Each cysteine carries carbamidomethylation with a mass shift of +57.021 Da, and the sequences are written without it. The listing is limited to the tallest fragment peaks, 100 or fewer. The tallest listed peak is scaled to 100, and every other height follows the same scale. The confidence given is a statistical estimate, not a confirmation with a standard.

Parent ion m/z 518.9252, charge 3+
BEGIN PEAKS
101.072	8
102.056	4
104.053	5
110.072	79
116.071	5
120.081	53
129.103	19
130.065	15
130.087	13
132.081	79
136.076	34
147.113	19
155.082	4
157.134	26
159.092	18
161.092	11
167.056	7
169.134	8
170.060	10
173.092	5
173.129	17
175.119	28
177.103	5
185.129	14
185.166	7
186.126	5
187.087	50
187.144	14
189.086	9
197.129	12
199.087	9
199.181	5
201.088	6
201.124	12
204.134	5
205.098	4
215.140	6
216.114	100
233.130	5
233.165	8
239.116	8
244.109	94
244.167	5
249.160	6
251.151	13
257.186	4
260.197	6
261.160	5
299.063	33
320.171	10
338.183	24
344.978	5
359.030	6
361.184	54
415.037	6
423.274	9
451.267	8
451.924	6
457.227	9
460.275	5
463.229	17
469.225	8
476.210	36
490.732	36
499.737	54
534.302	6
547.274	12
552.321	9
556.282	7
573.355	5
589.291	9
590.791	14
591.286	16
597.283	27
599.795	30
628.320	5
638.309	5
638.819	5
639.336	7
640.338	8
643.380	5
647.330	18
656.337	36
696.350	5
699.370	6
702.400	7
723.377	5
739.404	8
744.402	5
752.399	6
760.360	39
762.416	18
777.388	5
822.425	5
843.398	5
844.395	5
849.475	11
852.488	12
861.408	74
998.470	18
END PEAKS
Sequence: GWLSLHTGNLDGER
Probability: 0.99
Molecular formula: C67H103N21O22; Precursor mass error: -3.1 ppm; Explained intensity: 53%; Cleavages seen: 10 of 13; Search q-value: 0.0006; Protein match: Mitochondrial ribosomal protein S24 (MRPS24, A0A8V0X4H9); Observed mass: 1553.754 Da; Stretches of unproven order: G1-W2, G8-N9, G12-E13
Marked peaks: y1 = 175.12, y3 = 361.18, y4 = 476.21, y5 = 589.29, y7 = 760.36, y8 = 861.41, y9 = 998.47, y9^2 = 499.74, y10^2 = 556.28, y11^2 = 599.80, y12^2 = 656.34, b2 = 244.11, y8-H2O = 843.40, y9-H2O^2 = 490.73, y10-H2O^2 = 547.27, y11-H2O^2 = 590.79, y11-NH3^2 = 591.29, y12-H2O^2 = 647.33, a2 = 216.11, int LS-CO = 173.13, int LS = 201.12, int HT = 239.12, int LH = 251.15, int SLH-H2O = 320.17, int SLH = 338.18, int LSLH = 451.27, imm E = 102.06, imm H = 110.07, imm W = 159.09, y8-H2O+i = 844.40

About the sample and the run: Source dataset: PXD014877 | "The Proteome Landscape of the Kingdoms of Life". Sample conditions: organism: Gallus gallus; fraction: high-pH fraction 7. Proteins were digested with trypsin. Instrument: Q Exactive; fragmentation: HCD.